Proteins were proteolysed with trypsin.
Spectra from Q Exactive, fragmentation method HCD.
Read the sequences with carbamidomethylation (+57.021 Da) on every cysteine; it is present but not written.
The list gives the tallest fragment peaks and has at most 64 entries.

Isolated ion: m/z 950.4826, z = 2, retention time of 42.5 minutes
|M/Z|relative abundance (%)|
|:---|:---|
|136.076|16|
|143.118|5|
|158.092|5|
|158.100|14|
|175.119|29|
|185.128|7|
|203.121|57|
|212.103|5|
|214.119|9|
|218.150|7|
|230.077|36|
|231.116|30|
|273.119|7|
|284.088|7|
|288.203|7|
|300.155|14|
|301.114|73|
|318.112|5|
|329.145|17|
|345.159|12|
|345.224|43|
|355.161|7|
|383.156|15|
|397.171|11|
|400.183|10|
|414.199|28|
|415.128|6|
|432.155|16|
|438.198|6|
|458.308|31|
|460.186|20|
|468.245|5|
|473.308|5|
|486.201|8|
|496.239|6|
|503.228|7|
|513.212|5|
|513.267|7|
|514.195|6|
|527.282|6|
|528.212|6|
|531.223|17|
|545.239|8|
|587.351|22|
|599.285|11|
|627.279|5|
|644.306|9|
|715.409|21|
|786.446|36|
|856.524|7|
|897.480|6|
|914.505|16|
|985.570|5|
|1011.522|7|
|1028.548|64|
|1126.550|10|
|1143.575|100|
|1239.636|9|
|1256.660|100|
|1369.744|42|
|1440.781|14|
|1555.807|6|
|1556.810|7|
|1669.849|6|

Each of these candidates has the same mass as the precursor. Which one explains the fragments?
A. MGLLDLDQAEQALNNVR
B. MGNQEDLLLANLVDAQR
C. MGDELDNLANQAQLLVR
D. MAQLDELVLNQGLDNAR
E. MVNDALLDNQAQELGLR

Candidate E. Matched b and y ions stand at 1 for A, 1 for B, 1 for C, 1 for D and 20 for E.

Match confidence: 99%
Peak labels: 158.092 = y1-17; 175.119 = y1; 185.128 = int(AL); 203.121 = a2; 214.119 = int(VN); 230.077 = int(ND); 231.116 = b2; 288.203 = y2; 300.155 = int(DAL); 301.114 = int(NDA); 329.145 = int(VND); 345.159 = b3; 345.224 = y3; 400.183 = int(VNDA); 414.199 = int(NDAL); 458.308 = y4; 460.186 = b4; 503.228 = a5; 513.212 = b5-18; 514.195 = b5-17; 531.223 = b5; 587.351 = y5; 627.279 = b6-17; 644.306 = b6; 715.409 = y6; 786.446 = y7; 897.480 = y8-17; 914.505 = y8; 1011.522 = y9-17; 1028.548 = y9; 1126.550 = y10-17; 1143.575 = y10; 1239.636 = y11-17; 1256.660 = y11; 1369.744 = y12; 1440.781 = y13; 1555.807 = y14; 1556.810 = y14 isotope; 1669.849 = y15